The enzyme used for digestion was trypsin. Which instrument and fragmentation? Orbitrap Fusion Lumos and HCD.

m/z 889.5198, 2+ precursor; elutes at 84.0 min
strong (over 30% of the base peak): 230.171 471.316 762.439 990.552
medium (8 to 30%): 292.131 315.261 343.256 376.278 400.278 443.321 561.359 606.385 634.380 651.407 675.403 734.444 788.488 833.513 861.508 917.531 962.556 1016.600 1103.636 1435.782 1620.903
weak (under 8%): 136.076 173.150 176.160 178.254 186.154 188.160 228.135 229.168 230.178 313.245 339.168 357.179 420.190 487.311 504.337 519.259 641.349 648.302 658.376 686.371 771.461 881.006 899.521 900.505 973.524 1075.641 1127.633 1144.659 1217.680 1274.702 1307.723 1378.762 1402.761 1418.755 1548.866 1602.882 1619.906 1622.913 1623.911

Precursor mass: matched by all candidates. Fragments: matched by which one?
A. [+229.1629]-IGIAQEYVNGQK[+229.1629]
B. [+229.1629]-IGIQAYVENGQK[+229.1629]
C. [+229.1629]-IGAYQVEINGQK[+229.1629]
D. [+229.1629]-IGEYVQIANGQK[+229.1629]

[+229.1629]-IGAYQVEINGQK[+229.1629], labeled C.

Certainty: 99%
Fragment ions:
y1	376.278
y2	504.337
y3	561.359
y4	675.403
y5	788.488
y6	917.531
y7	1016.600
y8	1144.659
y9	1307.723
y10	1378.762
y11	1435.782
b1	343.256
b2	400.278
b3	471.316
b4	634.380
b5	762.439
b6	861.508
b7	990.552
b8	1103.636
b9	1217.680
b10	1274.702
b11	1402.761
y2-17	487.311
y4-17	658.376
y5-17	771.461
y6-18	899.521
y6-17	900.505
y8-17	1127.633
y11-17	1418.755
b7-17	973.524
a1	315.261
a3	443.321
a4	606.385
a5	734.444
a6	833.513
a7	962.556
a8	1075.641
parent-17(2+)	881.006
int(QV)	228.135
int(YQ)	292.131
int(QVE-18)	339.168
int(QVE)	357.179
int(GAYQ)	420.190
imm Y	136.076
tag ion	230.171